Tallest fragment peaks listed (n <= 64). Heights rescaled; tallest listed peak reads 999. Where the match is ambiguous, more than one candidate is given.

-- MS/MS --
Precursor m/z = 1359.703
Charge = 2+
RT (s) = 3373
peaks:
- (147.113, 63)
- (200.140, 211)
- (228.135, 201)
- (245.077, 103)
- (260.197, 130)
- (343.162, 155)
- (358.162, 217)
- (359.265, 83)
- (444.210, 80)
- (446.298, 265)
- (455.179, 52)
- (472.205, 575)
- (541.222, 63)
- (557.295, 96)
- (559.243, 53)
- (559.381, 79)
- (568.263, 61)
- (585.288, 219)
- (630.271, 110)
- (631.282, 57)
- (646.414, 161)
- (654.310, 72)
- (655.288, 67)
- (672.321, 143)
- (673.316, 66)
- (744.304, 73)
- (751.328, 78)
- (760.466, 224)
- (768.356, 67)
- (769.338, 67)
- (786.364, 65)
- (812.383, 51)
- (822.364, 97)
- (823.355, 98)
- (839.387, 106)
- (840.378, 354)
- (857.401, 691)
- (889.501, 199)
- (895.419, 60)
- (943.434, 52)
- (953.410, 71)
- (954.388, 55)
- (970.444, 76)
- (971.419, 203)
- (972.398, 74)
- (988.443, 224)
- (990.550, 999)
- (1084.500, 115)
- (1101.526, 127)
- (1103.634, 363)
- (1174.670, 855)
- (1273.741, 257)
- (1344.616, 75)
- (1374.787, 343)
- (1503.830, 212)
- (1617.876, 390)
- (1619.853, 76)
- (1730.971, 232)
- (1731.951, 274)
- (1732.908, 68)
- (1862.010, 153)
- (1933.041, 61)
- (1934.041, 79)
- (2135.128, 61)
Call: NIDELSNAMLNETVAITENSLSVLK [near certain, 99%]
Modifications: none
Chemical formula: C115H196N30O43S
Calculated monoisotopic mass: 2717.3793 Da
Share of listed intensity explained: 83%
Bonds covered: 22 of 24
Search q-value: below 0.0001
From protein: Chemotaxis protein CheA (cheA, Q6LYR1)
Species: Methanococcus maripaludis
Neutral mass: 2717.391 Da
Order not fixed by the main ion series: N1-I2, E18-N19
Assigned peaks:
- 147.113: y1
- 260.197: y2
- 359.265: y3
- 446.298: y4
- 559.381: y5
- 646.414: y6
- 889.501: y8
- 990.550: y9
- 1103.634: y10
- 1174.670: y11
- 1273.741: y12
- 1374.787: y13
- 1503.830: y14
- 1617.876: y15
- 1730.971: y16
- 1862.010: y17
- 1933.041: y18
- 228.135: b2
- 343.162: b3
- 472.205: b4
- 585.288: b5
- 672.321: b6
- 786.364: b7
- 857.401: b8
- 988.443: b9
- 1101.526: b10
- 1344.616: b12
- 455.179: b4-NH3
- 568.263: b5-NH3
- 654.310: b6-H2O
- 655.288: b6-NH3
- 768.356: b7-H2O
- 769.338: b7-NH3
- 839.387: b8-H2O
- 840.378: b8-NH3
- 971.419: b9-NH3
- 1084.500: b10-NH3
- 200.140: a2
- 444.210: a4
- 557.295: a5
- 245.077: int. DE
- 358.162: int. IDE
- 1934.041: y18 isotope

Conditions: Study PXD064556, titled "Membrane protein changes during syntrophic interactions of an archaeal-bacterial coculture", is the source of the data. The study's record names Nitratidesulfovibrio vulgaris str. Hildenborough and Methanococcus maripaludis S2. The sample: treatment: monoculture; material: whole cells; medium: CCMA medium, anaerobic, 37 °C; time: stationary phase. Protein digestion was performed with trypsin. Instrument: Orbitrap Exploris 480, HCD.